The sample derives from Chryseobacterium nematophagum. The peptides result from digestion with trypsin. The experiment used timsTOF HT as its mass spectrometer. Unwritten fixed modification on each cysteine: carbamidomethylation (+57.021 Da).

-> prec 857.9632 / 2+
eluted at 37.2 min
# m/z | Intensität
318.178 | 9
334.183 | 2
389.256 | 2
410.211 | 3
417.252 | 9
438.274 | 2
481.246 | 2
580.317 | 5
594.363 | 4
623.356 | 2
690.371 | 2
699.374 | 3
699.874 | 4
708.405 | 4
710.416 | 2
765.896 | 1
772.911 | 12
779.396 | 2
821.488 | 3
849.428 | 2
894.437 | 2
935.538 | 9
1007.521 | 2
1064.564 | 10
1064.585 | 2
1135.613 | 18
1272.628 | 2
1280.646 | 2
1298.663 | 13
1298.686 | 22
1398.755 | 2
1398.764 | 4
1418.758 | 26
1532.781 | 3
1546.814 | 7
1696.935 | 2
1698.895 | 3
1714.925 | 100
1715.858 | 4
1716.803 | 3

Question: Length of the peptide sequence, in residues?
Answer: Length: 15 residues.

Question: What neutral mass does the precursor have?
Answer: With 1.00728 as the proton mass, (m/z − 1.00728) × 2 = 1713.912 Da.

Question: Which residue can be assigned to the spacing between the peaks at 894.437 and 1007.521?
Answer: Here the gap is 113.084, a match for leucine or isoleucine (L/I) with its residue mass of 113.084.

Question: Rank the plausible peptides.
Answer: AVFVYAENINGVYKK [0.99]

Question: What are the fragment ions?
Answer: 318.178 [b3], 389.256 [a4], 410.211 [int. FVY], 417.252 [b4], 438.274 [y3], 481.246 [int. FVYA], 580.317 [b5], 594.363 [y5], 690.371 [y12-H2O++], 699.374 [y12++], 699.874 [y12++ isotope], 708.405 [y6], 772.911 [y13++], 821.488 [y7], 894.437 [b8], 935.538 [y8], 1007.521 [b9], 1064.564 [y9], 1135.613 [y10], 1280.646 [y11-H2O], 1298.663 [y11], 1714.925 [p]

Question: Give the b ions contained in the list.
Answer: b3, b4, b5, b8 and b9.

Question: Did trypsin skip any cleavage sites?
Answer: Missed cleavages: 1; C-terminal to K14.

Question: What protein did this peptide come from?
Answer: Electron transfer flavoprotein subunit alpha/FixB family protein (D1631_11600, A0A3M7TG22), residues 2 to 16 (not unique: other genes encoding it, 1).

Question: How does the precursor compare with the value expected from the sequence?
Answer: Referenced to the computed m/z of 857.9618, the error is +1.7 ppm.